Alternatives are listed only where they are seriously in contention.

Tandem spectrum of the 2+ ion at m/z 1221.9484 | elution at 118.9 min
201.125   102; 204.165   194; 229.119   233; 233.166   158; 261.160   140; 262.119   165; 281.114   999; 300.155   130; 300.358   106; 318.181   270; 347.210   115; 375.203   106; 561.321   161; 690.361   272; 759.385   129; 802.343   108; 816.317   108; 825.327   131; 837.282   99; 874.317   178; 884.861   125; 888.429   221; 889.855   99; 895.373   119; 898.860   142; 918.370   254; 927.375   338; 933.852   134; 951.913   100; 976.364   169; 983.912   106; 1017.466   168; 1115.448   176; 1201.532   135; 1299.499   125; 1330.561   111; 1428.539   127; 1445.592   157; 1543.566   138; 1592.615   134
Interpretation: VEAK[Label:2H(4)]EES[Phospho]EES[Phospho]DEDM[Oxidation]GFGLFD
P(correct): 99%
Mods: a SILAC label on K4, phosphorylation on S7, phosphorylation on S10 and oxidation on M14; Precursor error: +5.6 ppm; Order not fixed by the main ion series: V1-E2, K4-E5, S7-E9, S10-D13, M14-L18, F19-D20
What each peak is: a2 (201.125); internal-AK[Label:2H(4)] (204.165); b2 (229.119); internal-LF-CO (233.166); internal-LF (261.160); internal-GFG (262.119); y2 (281.114); b3 (300.155); internal-FGL (318.181); internal-GFGL (375.203); b5 (561.321); b6 (690.361); b7-H3PO4 (759.385); y7 (802.343); b15-H3PO4^2 (874.317); b8-H3PO4 (888.429); b17-H3PO4^2 (976.364); b9-H3PO4 (1017.466); b9 (1115.448); b11-H3PO4 (1299.499); b12-H3PO4 (1428.539); b13-H3PO4 (1543.566)

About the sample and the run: Taxonomy: Homo sapiens. Cleaved with trypsin. Which instrument and fragmentation? Q Exactive HF-X and HCD.